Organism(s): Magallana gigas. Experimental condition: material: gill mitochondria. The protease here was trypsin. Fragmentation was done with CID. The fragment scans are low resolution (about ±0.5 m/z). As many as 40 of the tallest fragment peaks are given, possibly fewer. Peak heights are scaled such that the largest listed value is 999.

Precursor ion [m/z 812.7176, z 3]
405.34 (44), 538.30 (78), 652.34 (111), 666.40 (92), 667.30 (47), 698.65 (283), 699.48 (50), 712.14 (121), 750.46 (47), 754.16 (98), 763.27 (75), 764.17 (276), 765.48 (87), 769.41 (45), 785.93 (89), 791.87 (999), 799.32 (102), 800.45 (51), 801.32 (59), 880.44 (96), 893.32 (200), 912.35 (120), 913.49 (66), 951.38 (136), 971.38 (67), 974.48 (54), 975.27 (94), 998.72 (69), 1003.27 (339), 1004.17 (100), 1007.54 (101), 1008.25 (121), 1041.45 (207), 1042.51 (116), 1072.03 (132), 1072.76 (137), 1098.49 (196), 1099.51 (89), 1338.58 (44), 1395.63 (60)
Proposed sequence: MGDKGYFIEPTVFADVKDEM(ox)K, 99%
Modified residues: oxidation on M20 | Molecular formula: C109H166N24O35S2 | Mass error: -3.2 ppm | Cleavages seen: 15 of 20 | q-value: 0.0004
Annotated peaks: 405.34 = y3-H2O; 538.30 = y4; 652.34 = b6; 666.40 = y5; 667.30 = y5 M+1; 698.65 = y12²⁺; 764.17 = b20³⁺; 765.48 = y6; 799.32 = b7; 800.45 = b7 M+1; 880.44 = y7; 893.32 = y15²⁺; 912.35 = b8; 913.49 = b8 M+1; 951.38 = y8; 974.48 = y16²⁺; 1003.27 = y17²⁺; 1007.54 = b18²⁺; 1041.45 = b9; 1042.51 = b9 M+1; 1072.03 = b19²⁺; 1098.49 = y9; 1099.51 = y9 M+1; 1338.58 = b12; 1395.63 = y12